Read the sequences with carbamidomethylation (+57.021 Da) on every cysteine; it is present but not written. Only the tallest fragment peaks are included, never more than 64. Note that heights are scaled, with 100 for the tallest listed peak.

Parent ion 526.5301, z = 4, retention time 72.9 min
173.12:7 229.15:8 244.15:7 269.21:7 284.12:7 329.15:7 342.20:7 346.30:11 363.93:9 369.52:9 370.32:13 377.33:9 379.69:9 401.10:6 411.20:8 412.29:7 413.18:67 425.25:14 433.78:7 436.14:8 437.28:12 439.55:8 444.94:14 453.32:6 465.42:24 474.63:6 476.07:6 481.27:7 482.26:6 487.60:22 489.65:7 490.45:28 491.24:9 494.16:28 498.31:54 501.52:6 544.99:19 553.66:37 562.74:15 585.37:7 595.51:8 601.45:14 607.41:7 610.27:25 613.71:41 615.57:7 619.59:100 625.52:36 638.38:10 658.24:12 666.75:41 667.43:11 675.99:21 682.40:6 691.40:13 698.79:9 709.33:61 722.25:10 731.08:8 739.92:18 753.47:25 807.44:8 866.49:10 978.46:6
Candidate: LDPVSLQILQTWNTSYPK, 0.99
Modifications: none
Elemental formula: C97H151N23O29
Theoretical neutral mass: 2102.1048 Da
Matched intensity: 40%
Bond coverage: 8 of 17
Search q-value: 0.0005
Neutral mass: 2102.091 Da
What each peak is: 229.15 b2; 244.15 y2; 377.33 b7^2; 425.25 b4; 481.27 b9-H2O^2; 490.45 b9^2; 562.74 y9^2; 607.41 b6-H2O; 610.27 y10-H2O^2; 619.59 y10^2; 625.52 b6; 675.99 y11^2; 691.40 y6-H2O; 709.33 y6; 731.08 y12-H2O^2; 739.92 y12^2; 753.47 b7; 866.49 b8; 978.46 y8-H2O

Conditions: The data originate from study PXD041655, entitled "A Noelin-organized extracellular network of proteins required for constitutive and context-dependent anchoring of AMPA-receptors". Species listed for the study: Mus musculus and Rattus norvegicus. Sample details: method: Orbitrap Elite, nanoLC-MS/MS, CID top-10, positive; genotype: wild type; treatment: affinity purification with anti-His-tag antibody. Proteins were proteolysed with trypsin. Fragmentation type: CID. Fragment tolerance: 0.5 m/z.